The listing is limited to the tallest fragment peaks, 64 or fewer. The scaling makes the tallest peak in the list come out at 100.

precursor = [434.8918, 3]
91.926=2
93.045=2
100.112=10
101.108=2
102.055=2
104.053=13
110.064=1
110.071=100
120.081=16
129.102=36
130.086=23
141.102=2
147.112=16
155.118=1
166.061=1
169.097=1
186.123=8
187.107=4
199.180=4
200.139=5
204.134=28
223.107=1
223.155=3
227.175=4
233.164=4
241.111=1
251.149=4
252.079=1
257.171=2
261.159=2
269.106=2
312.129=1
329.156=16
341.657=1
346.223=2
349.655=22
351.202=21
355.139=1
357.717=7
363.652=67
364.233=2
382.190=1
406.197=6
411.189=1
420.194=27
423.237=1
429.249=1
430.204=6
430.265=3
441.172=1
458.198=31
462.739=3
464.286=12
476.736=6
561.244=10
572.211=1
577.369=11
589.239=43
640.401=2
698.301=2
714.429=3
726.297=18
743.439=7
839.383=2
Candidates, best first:
1) RGDEMHLLFGK (confidence 0.99)
PTMs: none | Elemental formula: C57H91N17O16S | Calculated monoisotopic mass: 1301.6550 Da | Share of listed intensity explained: 88% | Bond coverage: 8 of 10 | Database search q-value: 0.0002 | Precursor neutral mass: 1301.654 Da
Explained peaks:
101.108	imm. K
102.055	imm. E
104.053	imm. M
110.071	imm. H
120.081	imm. F
129.102	y1-H2O
130.086	y1-NH3
147.112	y1
186.123	y2-H2O
187.107	y2-NH3
199.180	int. LL-CO
204.134	y2
223.155	int. HL-CO
227.175	int. LL
233.164	int. LF-CO
241.111	int. MH-CO
251.149	int. HL
261.159	int. LF
269.106	int. MH
312.129	b3-NH3
329.156	b3
351.202	y3
355.139	b6-NH3^2
357.717	y6^2
363.652	b6^2
364.233	int. HLL
382.190	int. MHL
411.189	b7-H2O^2
420.194	b7^2
423.237	y7^2
430.204	a4
441.172	b4-NH3
458.198	b4
464.286	y4
476.736	b8^2
561.244	a5
572.211	b5-NH3
577.369	y5
589.239	b5
698.301	a6
714.429	y6
726.297	b6
839.383	b7

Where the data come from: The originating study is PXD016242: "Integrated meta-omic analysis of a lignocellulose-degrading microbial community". Sample conditions: organism: SEM1b microbial consortium (Ruminiclostridium thermocellum, Coprothermobacter proteolyticus, Methanothermobacter thermautotrophicus and others); material: cells from culture; medium: spruce cellulose medium; time: 18 h. Proteolysis: trypsin. Instrument used: Q Exactive. Fragmentation used: HCD.